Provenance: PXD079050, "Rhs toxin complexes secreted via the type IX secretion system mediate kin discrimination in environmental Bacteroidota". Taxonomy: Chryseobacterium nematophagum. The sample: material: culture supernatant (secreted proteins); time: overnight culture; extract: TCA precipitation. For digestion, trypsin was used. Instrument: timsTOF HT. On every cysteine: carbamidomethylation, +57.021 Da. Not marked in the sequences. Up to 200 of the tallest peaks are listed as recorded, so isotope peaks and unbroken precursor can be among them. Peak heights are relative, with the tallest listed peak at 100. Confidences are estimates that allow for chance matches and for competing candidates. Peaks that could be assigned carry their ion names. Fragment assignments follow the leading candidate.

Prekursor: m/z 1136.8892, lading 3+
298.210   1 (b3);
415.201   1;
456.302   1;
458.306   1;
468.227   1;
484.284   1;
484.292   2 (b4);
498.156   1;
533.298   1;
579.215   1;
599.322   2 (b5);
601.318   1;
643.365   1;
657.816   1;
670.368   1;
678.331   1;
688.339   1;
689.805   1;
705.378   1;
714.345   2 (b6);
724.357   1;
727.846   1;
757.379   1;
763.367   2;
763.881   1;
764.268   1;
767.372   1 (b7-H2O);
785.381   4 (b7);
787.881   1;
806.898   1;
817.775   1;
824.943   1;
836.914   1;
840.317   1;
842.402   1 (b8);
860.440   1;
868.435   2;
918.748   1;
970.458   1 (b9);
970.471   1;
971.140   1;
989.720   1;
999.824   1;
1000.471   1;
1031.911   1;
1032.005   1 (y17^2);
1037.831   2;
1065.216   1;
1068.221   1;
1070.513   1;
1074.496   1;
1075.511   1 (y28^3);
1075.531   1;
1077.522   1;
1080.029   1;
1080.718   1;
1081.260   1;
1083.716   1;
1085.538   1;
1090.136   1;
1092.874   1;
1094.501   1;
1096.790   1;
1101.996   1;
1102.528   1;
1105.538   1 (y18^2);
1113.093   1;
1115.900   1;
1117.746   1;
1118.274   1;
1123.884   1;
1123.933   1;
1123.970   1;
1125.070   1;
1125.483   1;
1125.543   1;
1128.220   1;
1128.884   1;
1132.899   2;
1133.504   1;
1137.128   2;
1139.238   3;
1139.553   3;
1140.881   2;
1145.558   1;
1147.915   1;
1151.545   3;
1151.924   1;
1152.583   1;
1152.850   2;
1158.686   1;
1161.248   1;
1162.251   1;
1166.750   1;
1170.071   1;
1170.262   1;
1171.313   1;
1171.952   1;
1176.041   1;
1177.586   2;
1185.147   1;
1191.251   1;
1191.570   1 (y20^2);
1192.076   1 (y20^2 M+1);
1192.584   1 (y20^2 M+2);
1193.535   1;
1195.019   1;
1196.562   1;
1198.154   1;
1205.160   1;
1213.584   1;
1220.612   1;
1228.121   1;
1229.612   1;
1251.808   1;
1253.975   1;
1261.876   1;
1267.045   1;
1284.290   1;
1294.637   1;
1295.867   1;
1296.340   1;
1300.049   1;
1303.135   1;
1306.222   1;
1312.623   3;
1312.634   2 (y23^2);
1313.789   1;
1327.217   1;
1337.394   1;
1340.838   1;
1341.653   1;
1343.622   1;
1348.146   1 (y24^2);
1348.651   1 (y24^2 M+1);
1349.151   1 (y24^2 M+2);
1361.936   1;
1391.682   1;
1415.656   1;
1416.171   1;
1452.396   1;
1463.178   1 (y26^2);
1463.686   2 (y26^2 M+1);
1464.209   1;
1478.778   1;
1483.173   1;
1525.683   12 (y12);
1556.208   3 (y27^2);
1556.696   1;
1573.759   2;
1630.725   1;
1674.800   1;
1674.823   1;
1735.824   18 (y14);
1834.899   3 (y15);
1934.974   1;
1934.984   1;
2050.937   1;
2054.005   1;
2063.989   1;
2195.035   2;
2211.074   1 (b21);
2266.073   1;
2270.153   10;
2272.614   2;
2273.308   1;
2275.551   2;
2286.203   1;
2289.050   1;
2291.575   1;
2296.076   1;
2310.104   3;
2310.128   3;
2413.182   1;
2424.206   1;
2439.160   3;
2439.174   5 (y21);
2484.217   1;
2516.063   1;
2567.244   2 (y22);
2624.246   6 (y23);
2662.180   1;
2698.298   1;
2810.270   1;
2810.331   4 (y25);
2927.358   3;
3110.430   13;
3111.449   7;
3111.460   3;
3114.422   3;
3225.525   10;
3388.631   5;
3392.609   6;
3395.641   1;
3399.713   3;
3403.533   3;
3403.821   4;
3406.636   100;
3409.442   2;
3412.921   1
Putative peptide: AIIWDDAGQGATFEVVPIPDDM(+15.99)KDEVLEYR
How sure: good, 90%
Other contenders: none
Modified residues: oxidation on M22
Molecular formula: C152H230N36O51S
Precursor error: +6.6 ppm
Share of listed intensity explained: 21%
Bonds covered: 15 of 29
From protein: Elongation factor G (fusA, A0A3M7LG00)
Order not fixed by the main ion series: A1-I2, A11-T12, E14-V15, P17-I18, P19-D21, M22-R30